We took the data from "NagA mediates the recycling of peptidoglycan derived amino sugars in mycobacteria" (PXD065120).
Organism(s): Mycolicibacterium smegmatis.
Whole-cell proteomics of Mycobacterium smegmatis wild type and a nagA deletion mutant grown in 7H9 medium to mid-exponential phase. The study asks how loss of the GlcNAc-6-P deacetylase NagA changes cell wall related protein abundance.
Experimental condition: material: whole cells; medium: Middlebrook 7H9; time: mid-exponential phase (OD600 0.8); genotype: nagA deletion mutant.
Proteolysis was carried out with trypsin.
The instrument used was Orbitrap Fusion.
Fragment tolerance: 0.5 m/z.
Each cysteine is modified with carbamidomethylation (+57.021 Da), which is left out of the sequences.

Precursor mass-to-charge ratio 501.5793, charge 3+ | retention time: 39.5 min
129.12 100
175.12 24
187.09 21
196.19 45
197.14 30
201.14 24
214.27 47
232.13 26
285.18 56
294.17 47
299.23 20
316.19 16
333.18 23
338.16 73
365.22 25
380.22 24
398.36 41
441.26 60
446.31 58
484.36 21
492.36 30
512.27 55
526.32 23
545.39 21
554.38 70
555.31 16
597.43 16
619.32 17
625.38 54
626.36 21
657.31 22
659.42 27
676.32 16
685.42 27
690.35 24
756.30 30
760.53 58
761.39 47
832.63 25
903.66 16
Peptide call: EALLDAEAASYHGR
Assignment confidence: probable, 90%
Could also be: none close
PTMs: none
Calculated mass: 1501.7161 Da
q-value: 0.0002
Source protein: Phosphogluconate dehydratase (edd, A0QP89)
Residues: 208-221
Protein's organism: Mycolicibacterium smegmatis
Order not fixed by the main ion series: E1-A2, L3-A8, S10-H12
Peak assignments: 175.12 = y1, 201.14 = b2, 214.27 = y2-H2O or b4^2, 232.13 = y2, 398.36 = b8-H2O^2, 619.32 = y5, 690.35 = y6